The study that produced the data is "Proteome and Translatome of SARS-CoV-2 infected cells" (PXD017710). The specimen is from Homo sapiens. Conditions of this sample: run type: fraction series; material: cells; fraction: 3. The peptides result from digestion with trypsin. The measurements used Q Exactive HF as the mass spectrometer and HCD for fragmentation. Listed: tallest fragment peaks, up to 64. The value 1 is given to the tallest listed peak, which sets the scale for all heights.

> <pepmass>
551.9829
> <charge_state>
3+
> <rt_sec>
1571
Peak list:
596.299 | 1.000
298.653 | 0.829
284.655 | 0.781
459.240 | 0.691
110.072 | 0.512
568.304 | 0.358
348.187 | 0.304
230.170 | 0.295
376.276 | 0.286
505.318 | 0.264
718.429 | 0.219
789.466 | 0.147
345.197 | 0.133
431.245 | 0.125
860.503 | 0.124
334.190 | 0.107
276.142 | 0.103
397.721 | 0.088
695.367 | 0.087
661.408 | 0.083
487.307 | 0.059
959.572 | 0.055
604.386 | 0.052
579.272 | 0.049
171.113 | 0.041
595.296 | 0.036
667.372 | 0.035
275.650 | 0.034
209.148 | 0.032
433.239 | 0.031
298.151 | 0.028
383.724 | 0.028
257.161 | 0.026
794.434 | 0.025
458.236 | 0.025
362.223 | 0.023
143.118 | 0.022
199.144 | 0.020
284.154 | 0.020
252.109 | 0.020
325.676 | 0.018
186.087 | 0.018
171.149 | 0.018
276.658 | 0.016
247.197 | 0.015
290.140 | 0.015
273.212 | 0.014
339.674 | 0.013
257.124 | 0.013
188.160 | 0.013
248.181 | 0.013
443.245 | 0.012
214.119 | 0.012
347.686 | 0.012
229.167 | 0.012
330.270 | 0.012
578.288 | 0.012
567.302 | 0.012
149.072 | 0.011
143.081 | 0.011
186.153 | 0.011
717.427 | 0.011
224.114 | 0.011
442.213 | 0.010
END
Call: (+229.16)-DNHVVAAGGVEK(+229.16)
Probability: 99%
Modified residues: a TMT 6/10/11-plex tag on the N-terminus and a TMT 6/10/11-plex tag on K12
Theoretical neutral mass: 1652.9252 Da
Cleavages seen: 11 of 11
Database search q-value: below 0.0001
Organism: Homo sapiens
Measured neutral mass: 1652.927 Da
Peak labels:
b3+ 596.30
b3++ 298.65
b2+ 459.24
H immonium 110.07
a3+ 568.30
b4++ 348.19
whole tag 230.17
y1+ 376.28
y2+ 505.32
y5+ 718.43
y6+ 789.47
b1+ 345.20
a2+ 431.25
y7+ 860.50
b5++ 397.72
b4+ 695.37
y4+ 661.41
y2-H2O+ 487.31
y8+ 959.57
y3+ 604.39
b3-NH3+ 579.27
int VA 171.11
a4+ 667.37
b6++ 433.24
b5+ 794.43
int VA-CO 143.12
int VV 199.14
int NH 252.11
int AGG 186.09
int VV-CO 171.15
b3-NH3++ 290.14
b4-NH3++ 339.67
int AAGG 257.12
int GGV 214.12
b3-H2O+ 578.29
int AA 143.08
int NH-CO 224.11
b2-NH3+ 442.21